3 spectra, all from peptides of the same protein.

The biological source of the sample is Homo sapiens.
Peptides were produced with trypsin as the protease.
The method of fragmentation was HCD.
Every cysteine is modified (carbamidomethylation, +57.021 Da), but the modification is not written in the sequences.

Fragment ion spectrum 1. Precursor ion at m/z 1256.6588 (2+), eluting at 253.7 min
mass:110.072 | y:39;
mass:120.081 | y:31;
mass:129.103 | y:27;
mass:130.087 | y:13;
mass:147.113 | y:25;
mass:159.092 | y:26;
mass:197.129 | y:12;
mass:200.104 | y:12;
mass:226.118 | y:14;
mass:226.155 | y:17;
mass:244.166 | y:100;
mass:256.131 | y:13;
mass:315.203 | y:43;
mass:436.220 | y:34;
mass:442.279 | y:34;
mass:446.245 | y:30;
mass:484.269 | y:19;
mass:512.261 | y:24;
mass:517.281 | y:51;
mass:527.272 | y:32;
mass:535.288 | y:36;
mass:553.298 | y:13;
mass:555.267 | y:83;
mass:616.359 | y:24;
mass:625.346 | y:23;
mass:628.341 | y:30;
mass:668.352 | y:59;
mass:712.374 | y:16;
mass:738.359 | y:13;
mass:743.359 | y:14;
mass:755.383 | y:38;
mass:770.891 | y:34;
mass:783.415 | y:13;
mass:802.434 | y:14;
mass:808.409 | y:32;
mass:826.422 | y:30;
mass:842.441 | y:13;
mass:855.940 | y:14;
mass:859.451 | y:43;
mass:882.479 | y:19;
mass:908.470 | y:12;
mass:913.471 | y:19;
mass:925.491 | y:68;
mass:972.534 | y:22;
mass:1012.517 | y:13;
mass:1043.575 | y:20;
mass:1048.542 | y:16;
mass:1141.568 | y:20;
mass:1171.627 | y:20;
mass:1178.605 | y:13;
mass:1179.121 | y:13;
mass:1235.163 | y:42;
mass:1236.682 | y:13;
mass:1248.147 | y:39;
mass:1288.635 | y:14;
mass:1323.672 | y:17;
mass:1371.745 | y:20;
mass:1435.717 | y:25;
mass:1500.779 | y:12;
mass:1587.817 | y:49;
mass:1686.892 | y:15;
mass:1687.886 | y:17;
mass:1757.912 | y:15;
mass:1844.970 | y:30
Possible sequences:
1) [Carbamyl]-LFNHLSAVSESIQALGWVAMAPK (prob. 0.99)
Fragment assignments:
ion	m/z
imm H	110.072
imm F	120.081
a1	129.103
y1-NH3	130.087
y1	147.113
imm W	159.092
internal-QA	200.104
y2-H2O	226.155
y2	244.166
y3	315.203
y4	446.245
internal-FNHL	512.261
y5	517.281
a4	527.272
b4	555.267
b5	668.352
b6-NH3	738.359
b6	755.383
b14²⁺	770.891
y7	802.434
b7-H2O	808.409
b7	826.422
b16²⁺	855.940
y8	859.451
b8-NH3	908.470
b8	925.491
y9	972.534
b9	1012.517
y10	1043.575
b10	1141.568
y11	1171.627
y22²⁺	1178.605
p-NH3²⁺	1248.147
b12-H2O	1323.672
y13	1371.745
y14	1500.779
y15	1587.817
y16	1686.892
y16 M+1	1687.886
y17	1757.912
y18	1844.970

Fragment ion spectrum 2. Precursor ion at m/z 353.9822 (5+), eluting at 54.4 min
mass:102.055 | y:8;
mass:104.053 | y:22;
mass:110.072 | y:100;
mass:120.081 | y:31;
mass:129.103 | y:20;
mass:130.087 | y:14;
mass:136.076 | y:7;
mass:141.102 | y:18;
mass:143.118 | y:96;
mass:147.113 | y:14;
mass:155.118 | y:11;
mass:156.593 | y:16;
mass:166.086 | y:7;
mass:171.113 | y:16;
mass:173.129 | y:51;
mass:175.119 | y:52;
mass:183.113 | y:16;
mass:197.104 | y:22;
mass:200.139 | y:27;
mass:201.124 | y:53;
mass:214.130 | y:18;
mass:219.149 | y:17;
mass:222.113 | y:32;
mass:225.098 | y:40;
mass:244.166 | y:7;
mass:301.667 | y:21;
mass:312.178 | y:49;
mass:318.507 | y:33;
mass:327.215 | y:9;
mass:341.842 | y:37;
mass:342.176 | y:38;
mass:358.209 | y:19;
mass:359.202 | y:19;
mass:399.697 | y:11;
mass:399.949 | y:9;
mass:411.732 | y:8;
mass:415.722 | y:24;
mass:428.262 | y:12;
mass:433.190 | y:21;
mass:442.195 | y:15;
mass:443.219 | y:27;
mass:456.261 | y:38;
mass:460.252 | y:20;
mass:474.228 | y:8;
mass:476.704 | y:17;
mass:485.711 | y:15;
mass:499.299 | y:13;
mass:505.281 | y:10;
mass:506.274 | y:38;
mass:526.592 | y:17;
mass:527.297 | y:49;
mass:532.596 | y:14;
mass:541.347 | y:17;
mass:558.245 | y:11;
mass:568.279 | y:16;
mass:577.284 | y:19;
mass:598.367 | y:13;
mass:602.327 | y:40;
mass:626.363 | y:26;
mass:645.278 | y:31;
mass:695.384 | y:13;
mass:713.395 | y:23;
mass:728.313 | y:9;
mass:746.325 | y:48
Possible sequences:
1) AVGRLEAVSHTSDMHR (prob. 0.99)
Fragment assignments:
ion	m/z
imm E	102.055
imm M	104.053
imm H	110.072
a2	143.118
y2²⁺	156.593
b2	171.113
y1	175.119
internal-SH-CO	197.104
a3	200.139
internal-GR	214.130
y3²⁺	222.113
internal-SH	225.098
y2	312.178
internal-GRL	327.215
y7-H2O²⁺	433.190
y7²⁺	442.195
y3	443.219
y8-H2O²⁺	476.704
y8²⁺	485.711
y14³⁺	532.596
y4	558.245
a6	598.367
b6	626.363
y5	645.278
y6-H2O	728.313
y6	746.325

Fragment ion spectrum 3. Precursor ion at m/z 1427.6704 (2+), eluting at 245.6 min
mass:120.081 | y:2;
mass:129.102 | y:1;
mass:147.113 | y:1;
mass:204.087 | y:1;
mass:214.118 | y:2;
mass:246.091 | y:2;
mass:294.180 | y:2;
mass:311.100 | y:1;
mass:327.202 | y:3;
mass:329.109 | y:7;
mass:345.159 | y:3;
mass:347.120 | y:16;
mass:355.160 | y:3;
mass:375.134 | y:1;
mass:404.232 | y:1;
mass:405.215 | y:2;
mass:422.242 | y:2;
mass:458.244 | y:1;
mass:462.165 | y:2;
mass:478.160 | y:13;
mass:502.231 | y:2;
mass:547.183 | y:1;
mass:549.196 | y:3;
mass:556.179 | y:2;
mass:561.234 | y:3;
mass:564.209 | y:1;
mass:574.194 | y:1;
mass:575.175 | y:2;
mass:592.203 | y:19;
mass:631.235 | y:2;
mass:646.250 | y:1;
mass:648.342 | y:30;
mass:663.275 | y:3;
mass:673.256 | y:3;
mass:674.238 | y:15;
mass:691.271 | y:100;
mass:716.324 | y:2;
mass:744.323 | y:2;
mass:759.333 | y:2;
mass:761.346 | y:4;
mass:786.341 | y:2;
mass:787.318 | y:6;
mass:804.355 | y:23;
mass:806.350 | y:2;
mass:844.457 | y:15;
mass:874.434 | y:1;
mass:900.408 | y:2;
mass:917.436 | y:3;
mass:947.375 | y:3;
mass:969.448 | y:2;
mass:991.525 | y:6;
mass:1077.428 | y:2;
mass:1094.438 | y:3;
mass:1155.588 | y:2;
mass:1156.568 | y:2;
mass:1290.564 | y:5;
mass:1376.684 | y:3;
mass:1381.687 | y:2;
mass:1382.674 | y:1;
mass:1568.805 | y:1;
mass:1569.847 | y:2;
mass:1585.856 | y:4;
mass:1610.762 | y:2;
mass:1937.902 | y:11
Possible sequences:
1) [Carbamyl]-SSEMNVLIPTEGGDFNEFPVPEQFK (prob. 0.99)
Fragment assignments:
ion	m/z
imm F	120.081
y1-H2O	129.102
y1	147.113
internal-NV	214.118
internal-MN	246.091
y2	294.180
internal-NVL	327.202
b3-H2O	329.109
internal-MNV	345.159
b3	347.120
internal-PEQ	355.160
internal-EMN	375.134
y3-H2O	404.232
y3-NH3	405.215
y3	422.242
internal-MNVL	458.244
internal-SEMN	462.165
b4	478.160
internal-PEQF	502.231
a5	564.209
b5-H2O	574.194
b5-NH3	575.175
b5	592.203
a6	663.275
b6-H2O	673.256
b6	691.271
b7-H2O	786.341
b7	804.355
y7	844.457
b8-NH3	900.408
b8	917.436
y17²⁺	969.448
y8	991.525
y11	1381.687
y14	1610.762
y17	1937.902

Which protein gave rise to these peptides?
Adenylyl cyclase-associated protein 1 (CAP1, Q01518).

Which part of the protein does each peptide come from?
AVGRLEAVSHTSDMHR (14-29), LFNHLSAVSESIQALGWVAMAPK (127-149), SSEMNVLIPTEGGDFNEFPVPEQFK (434-458).

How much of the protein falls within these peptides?
64 of 475 residues covered (13%).